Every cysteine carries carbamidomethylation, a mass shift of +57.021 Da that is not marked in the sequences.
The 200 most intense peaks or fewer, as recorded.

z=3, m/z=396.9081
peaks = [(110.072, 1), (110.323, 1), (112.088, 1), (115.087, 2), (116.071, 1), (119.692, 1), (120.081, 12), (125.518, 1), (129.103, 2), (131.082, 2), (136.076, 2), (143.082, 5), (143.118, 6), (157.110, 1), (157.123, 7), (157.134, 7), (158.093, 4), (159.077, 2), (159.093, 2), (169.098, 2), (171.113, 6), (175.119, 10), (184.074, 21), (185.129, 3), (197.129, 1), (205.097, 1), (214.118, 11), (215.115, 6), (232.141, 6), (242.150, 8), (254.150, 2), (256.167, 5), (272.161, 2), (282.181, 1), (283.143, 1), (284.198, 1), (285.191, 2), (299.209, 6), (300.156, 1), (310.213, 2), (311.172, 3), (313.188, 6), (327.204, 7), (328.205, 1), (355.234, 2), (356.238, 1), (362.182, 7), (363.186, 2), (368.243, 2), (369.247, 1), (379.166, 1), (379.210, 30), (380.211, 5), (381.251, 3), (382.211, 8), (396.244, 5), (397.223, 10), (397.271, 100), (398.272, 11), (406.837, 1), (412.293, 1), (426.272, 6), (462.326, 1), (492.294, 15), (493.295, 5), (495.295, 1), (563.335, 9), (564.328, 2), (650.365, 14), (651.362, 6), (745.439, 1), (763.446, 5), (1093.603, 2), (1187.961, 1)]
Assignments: 175.119 is y1+ | 232.141 is y2+ | 379.210 is y3+ | 492.294 is y4+ | 563.335 is y5+ | 650.365 is y6+ | 763.446 is y7+ | 171.113 is b2+ | 242.150 is b3+ | 313.188 is b4+ | 426.272 is b5+ | 157.110 is y1-H2O+ | 158.093 is y1-NH3+ | 215.115 is y2-NH3+ | 362.182 is y3-NH3+ | 745.439 is y7-H2O+ | 143.118 is a2+ | 285.191 is a4+ | 115.087 is internal AA-CO | 131.082 is internal SA-CO | 143.082 is internal AA | 157.134 is internal AL-CO | 159.077 is internal SA | 185.129 is internal AL | 205.097 is internal FG | 214.118 is internal AAA | 254.150 is internal LSA-H2O | 256.167 is internal AAL | 272.161 is internal LSA | 327.204 is internal AAAL | 112.088 is imm(R-NH3) | 120.081 is imm(F) | 328.205 is internal AAAL isotope | 363.186 is y3-NH3+ isotope | 380.211 is y3+ isotope | 493.295 is y4+ isotope
Putative IDs:
  VAAALLSAIFGR (0.99)
Mods: none
Chemical formula: C55H93N15O14
Calculated mass: 1187.7026 Da
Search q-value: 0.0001
From protein: Glycogen debranching enzyme (NCU00743, Q7SED5)
Measured neutral mass: 1187.702 Da
Order not fixed by the main ion series: V1-A2

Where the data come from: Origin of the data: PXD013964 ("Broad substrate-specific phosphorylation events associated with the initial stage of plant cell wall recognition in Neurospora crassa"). Taxon: Neurospora crassa. Cleavage enzyme: trypsin. Analysis was carried out on Q Exactive.